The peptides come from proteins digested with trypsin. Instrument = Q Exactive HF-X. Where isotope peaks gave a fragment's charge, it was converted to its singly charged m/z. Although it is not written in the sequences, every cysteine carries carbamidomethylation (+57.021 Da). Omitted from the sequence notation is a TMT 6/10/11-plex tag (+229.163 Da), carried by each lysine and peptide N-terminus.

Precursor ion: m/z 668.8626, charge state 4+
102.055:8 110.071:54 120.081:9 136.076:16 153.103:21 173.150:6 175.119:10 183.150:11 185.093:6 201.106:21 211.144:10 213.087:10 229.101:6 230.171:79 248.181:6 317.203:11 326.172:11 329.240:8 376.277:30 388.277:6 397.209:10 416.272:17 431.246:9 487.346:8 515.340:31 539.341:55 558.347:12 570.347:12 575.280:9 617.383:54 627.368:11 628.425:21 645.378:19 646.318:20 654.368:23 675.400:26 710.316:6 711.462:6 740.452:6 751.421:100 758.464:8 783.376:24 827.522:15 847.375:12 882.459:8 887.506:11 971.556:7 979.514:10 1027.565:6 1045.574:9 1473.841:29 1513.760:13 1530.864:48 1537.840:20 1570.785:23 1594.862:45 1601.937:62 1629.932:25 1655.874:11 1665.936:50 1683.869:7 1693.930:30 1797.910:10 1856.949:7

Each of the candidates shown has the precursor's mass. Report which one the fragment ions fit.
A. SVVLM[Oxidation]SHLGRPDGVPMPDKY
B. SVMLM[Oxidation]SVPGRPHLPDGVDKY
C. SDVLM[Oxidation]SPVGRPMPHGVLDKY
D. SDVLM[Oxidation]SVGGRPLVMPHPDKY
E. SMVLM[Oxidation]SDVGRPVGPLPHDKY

A (SVVLM[Oxidation]SHLGRPDGVPMPDKY). Compare the matched b and y ions: 12 for A, 5 for B, 3 for C, 4 for D and 3 for E.

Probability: 0.90
Close rivals: SVVLMSH[Oxidation]LGRPDGVPMPDKY (prob. 0.05)
Interpreted peaks under the best match: 110.071: imm H, 136.076: imm Y, 230.171: whole tag, 317.203: b1, 388.277: a2, 416.272: b2, 487.346: a3, 515.340: b3, 539.341: y2, 570.347: internal PDK, 628.425: b4, 654.368: y3, 711.462: b5-CH4SO, 751.421: y4, 882.459: y5, 979.514: y6, 1473.841: b12-CH4SO, 1530.864: b13-CH4SO, 1537.840: b12, 1594.862: b13, 1629.932: b14-CH4SO, 1655.874: y13-H2O, 1665.936: a14, 1693.930: b14